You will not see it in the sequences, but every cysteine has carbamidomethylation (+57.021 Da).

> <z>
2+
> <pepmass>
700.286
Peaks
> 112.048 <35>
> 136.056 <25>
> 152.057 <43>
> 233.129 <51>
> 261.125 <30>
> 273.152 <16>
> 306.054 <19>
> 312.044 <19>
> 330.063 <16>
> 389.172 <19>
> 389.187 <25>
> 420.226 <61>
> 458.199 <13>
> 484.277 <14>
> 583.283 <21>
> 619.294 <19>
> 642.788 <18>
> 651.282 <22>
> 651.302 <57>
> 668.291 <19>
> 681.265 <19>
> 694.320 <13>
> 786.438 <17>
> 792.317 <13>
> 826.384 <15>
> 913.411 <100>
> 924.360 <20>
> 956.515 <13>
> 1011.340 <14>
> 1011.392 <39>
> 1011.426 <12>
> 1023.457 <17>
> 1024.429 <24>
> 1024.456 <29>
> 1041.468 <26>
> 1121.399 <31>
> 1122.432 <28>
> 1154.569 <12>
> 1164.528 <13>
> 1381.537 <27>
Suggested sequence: M(+15.99)LQSNEYFS(+79.97)GK
How sure: 99%
Competing matches: nothing close
Calculated monoisotopic mass: 1398.5527 Da
Cleavages seen: 4 of 10
Protein's organism: Escherichia coli
Residues the ladder does not order: M1-L2, N5-E6, Y7-K11
Ions assigned:
a2+ 233.129
b2+ 261.125
y3-H3PO4+ 273.152
b3+ 389.187
y4-H3PO4+ 420.226
b4-H2O+ 458.199
y5-H3PO4+ 583.283
prec-H3PO4++ 651.302
prec-CH4SO++ 668.291
y5+ 681.265
y7-H3PO4+ 826.384
y8-H3PO4+ 913.411
y7+ 924.360
y8+ 1011.392
b8-H2O+ 1011.426
y9-H3PO4+ 1041.468
y9-NH3+ 1122.432
y10-H3PO4+ 1154.569

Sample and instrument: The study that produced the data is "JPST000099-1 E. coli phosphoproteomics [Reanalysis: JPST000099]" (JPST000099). The sample was taken from Escherichia coli. Conditions of this sample: extract: phosphopeptide enrichment. Digest: trypsin. The instrument in this experiment was TripleTOF 5600.